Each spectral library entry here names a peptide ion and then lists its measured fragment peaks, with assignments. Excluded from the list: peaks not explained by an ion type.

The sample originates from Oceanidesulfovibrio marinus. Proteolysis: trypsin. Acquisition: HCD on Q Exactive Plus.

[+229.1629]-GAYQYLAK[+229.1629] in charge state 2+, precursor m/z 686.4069
136.076	13	imm(Y)
230.170	100	cleaved tag
287.192	19	b1
330.235	14	a2
358.229	31	b2
376.275	46	y1
447.312	36	y2
521.292	22	b3
560.395	20	y3
649.352	27	b4
723.460	27	y4
812.416	16	b5
925.500	20	b6
996.542	12	b7
Estimated confidence: near certain

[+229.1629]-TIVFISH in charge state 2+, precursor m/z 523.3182
110.072	52	imm(H)
120.081	19	imm(F)
156.077	100	y1
225.098	23	y2-H2O
230.170	18	cleaved tag
243.109	44	y2
331.217	8	b1
356.192	3	y3
416.306	3	a2
444.301	13	b2
514.309	3	prec-H2O++
543.370	30	b3
662.443	5	a4
690.438	46	b4
775.528	3	a5
803.522	16	b5
872.543	4	b6-H2O
890.556	10	b6
Estimated confidence: near certain

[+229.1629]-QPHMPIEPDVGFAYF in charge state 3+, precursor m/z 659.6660
120.081	65	imm(F)
136.076	100	imm(Y)
166.086	18	y1
177.102	3	internal GF-CO
183.149	3	internal PI-CO
205.097	3	internal GF
207.113	8	internal AY-CO
211.144	3	internal PI
213.087	6	internal PD
230.170	9	cleaved tag
235.107	4	internal AY
276.134	2	internal GFA
296.673	3	b3++
312.154	4	internal PDV
329.149	18	y2
340.186	7	internal PIE
358.228	8	b1
362.193	5	b4++
369.176	8	internal PDVG
410.720	3	b5++
467.262	5	b6++
516.245	2	internal PDVGF
531.783	25	b7++
552.266	3	internal PIEPD
580.309	2	b8++
592.340	9	b3
628.819	2	b9-H2O++
637.823	26	b9++
687.357	9	b10++
695.386	3	a4
706.864	2	b11-H2O++
715.868	44	b11++
723.380	22	b4
789.402	6	b12++
824.920	2	b13++
825.421	2	b13++ isotope
933.518	4	b6
1062.560	14	b7
Estimated confidence: near certain

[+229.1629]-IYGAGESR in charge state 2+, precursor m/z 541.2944
102.055	7	imm(E)
112.087	13	imm(R-NH3)
158.092	21	y1-NH3
175.119	56	y1
187.071	4	internal GE
230.170	74	cleaved tag
245.124	18	y2-NH3
262.151	100	y2
315.259	22	a1
343.254	30	b1
506.319	9	b2
532.290	14	prec-H2O++
563.338	9	b3
576.273	8	y6
634.376	12	b4
691.397	15	b5
739.336	29	y7
792.445	11	a6
820.439	40	b6
907.468	6	b7
Estimated confidence: near certain

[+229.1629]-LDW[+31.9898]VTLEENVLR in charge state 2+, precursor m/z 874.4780
175.119	99	y1
230.170	100	cleaved tag
271.176	18	y2-NH3
315.259	19	a1
343.254	38	b1
458.281	100	b2
501.314	32	y4
630.357	28	y5
676.350	22	b3
775.416	17	b4
865.470	21	prec-H2O++
876.466	19	b5
973.532	21	y8
989.550	18	b6
1118.592	19	b7
1247.628	16	b8
1273.638	30	y10-NH3
1290.665	24	y10
1405.700	16	y11
1406.696	18	y11 isotope
Estimated confidence: very likely